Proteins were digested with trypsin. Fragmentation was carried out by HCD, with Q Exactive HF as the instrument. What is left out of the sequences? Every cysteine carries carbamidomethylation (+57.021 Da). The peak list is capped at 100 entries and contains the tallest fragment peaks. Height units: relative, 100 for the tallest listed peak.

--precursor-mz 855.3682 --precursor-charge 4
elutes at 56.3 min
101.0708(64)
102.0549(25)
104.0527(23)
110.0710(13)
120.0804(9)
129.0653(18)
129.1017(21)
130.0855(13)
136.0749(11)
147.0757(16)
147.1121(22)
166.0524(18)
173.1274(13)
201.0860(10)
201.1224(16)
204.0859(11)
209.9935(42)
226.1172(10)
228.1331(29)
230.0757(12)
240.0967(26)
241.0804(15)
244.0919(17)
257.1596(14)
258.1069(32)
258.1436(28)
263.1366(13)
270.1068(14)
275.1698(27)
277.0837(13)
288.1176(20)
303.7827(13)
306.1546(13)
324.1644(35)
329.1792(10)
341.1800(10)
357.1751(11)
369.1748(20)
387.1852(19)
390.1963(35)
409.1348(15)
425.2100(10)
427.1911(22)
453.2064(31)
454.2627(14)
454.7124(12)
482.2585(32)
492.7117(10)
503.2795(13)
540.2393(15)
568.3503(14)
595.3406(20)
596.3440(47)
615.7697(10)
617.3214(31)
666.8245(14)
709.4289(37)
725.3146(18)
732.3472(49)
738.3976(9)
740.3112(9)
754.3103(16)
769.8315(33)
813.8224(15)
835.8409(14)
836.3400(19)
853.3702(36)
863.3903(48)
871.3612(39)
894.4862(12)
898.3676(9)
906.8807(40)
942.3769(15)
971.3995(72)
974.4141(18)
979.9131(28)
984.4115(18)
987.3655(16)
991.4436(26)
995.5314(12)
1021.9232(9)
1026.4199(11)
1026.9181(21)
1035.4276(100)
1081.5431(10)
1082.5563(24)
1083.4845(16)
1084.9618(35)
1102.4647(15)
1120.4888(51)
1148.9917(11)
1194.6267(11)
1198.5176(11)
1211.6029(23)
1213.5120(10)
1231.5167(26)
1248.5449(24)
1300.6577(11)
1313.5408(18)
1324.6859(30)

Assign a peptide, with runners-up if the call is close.
SVHESGQQMVDDGH(ox)YAADQVQEQMDNLDQK
Match probability: 90%
Close rivals: SVHESGQQMVDDGHYAADQVQEQM(ox)DNLDQK (10%)
The fragments leave the site open.

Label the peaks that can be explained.
101.07 (imm. Q); 102.05 (imm. E); 104.05 (imm. M); 110.07 (imm. H); 129.10 (y1-H2O); 130.09 (y1-NH3); 136.07 (imm. Y); 147.11 (y1); 257.16 (y2-H2O); 258.11 (internal-AAD); 258.14 (y2-NH3); 275.17 (y2); 306.15 (b3-H2O); 324.16 (b3); 357.18 (internal-VQE); 390.20 (y3); 425.21 (a4); 427.19 (b8++); 453.21 (b4); 492.71 (b9++); 503.28 (y4); 540.24 (b5); 615.77 (y10-H2O++); 617.32 (y5); 725.31 (b7); 732.35 (y6); 853.37 (b8); 863.39 (y7); 974.41 (y8-NH3); 984.41 (b9); 991.44 (y8); 1083.48 (b10); 1120.49 (y9); 1198.52 (b11); 1231.52 (y10-NH3); 1248.54 (y10); 1313.54 (b12)

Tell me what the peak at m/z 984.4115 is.
Peak at m/z 984.4115, assigned b9: the first 9 residues (SVHESGQQM), charge 1+.

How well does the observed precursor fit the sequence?
The calculated value is m/z 855.3691, and the resulting error is -1.1 ppm.

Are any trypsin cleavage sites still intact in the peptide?
None.

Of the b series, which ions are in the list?
b3, b4, b5, b7, b8, b9, b10, b11 and b12.